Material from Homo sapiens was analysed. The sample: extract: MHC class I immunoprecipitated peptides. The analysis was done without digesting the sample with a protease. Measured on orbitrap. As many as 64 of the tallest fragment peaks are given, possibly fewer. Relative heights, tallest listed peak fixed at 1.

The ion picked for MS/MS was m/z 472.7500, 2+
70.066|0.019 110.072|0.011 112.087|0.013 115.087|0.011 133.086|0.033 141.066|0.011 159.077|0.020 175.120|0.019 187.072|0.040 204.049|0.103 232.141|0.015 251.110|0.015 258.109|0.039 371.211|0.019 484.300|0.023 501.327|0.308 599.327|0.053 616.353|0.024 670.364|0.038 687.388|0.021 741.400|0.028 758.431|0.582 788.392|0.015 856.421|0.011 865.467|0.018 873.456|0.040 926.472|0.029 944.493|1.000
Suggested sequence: ADAADLRGR
Probability: 99%
Could also be: none
Chemical formula: C37H65N15O14; Calculated mass: 943.4835 Da; Matched intensity: 89%; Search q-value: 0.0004; Taxon: Homo sapiens; Precursor neutral mass: 943.485 Da
Peak assignments:
m/z 112.09: imm. R-NH3
m/z 159.08: a2
m/z 175.12: y1
m/z 187.07: b2
m/z 232.14: y2
m/z 258.11: b3
m/z 484.30: y4-NH3
m/z 501.33: y4
m/z 599.33: y5-NH3
m/z 616.35: y5
m/z 670.36: y6-NH3
m/z 687.39: y6
m/z 741.40: y7-NH3
m/z 758.43: y7
m/z 856.42: y8-NH3
m/z 873.46: y8
m/z 944.49: p